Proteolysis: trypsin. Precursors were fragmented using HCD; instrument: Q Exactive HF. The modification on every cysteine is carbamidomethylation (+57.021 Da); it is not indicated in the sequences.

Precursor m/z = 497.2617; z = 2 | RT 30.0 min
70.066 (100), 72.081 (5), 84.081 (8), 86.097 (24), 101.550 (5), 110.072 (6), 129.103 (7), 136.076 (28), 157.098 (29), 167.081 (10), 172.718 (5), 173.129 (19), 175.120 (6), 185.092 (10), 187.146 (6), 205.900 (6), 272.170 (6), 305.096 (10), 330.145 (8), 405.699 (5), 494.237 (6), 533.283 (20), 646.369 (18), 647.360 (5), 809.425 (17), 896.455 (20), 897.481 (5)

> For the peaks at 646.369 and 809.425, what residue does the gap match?
The observed gap, 163.056, agrees with the residue mass of tyrosine (Y), 163.063.

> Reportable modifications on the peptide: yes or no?
No, none to report.

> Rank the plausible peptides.
1) PSYLFNPR - 0.99

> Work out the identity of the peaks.
immonium P 70.066, immonium L/I 86.097, immonium Y 136.076, a2 157.098, b2-H2O 167.081, y1 175.120, b2 185.092, y2 272.170, b3-H2O 330.145, y4 533.283, y5 646.369, y6 809.425, y7 896.455

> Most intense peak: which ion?
The m/z 70.066 peak is immonium P, meaning the immonium ion of proline.

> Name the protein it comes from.
eIF-2-alpha kinase activator GCN1 (SMACR_07644, A0A8S8ZWV6), residues 551 to 558.